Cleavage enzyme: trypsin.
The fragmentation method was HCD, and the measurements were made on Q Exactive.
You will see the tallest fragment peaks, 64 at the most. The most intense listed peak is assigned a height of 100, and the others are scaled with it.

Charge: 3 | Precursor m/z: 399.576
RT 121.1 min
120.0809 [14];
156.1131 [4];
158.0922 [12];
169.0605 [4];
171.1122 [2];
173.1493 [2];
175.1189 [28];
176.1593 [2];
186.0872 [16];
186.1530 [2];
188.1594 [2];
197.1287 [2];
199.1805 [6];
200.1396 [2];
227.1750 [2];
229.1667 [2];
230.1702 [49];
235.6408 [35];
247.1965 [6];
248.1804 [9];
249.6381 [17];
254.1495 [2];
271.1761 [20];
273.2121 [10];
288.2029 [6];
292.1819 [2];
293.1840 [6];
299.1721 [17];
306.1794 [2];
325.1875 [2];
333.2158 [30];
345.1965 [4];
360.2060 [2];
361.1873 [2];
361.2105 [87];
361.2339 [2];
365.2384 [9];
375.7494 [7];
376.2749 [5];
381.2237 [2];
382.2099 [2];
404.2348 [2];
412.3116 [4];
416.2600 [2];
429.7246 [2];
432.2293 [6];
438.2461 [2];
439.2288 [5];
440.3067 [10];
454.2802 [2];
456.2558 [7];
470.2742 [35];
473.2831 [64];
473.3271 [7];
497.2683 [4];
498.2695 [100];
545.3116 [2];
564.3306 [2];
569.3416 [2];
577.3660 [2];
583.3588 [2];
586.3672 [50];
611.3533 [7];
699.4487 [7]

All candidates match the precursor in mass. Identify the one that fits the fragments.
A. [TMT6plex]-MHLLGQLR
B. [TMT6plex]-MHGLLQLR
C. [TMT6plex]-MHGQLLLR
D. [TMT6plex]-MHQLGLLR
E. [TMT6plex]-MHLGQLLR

[TMT6plex]-MHLLGQLR (A). Matched fragment ions of the b and y series: 11 for A, 7 for B, 6 for C, 6 for D and 9 for E.

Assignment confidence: 99%
Interpreted peaks: {"158.0922": "y_1-NH3", "171.1122": "LG internal", "175.1189": "y_1", "186.0872": "GQ internal", "199.1805": "LL-CO internal", "227.1750": "LL internal", "230.1702": "whole tag", "249.6381": "b_2^2+", "271.1761": "y_2-NH3", "288.2029": "y_2", "299.1721": "LGQ internal", "306.1794": "b_3^2+", "333.2158": "a_1", "361.2105": "b_1", "416.2600": "y_3", "456.2558": "y_4-NH3", "470.2742": "a_2", "473.2831": "y_4", "498.2695": "b_2", "569.3416": "y_5-NH3", "583.3588": "a_3", "586.3672": "y_5", "611.3533": "b_3", "699.4487": "y_6"}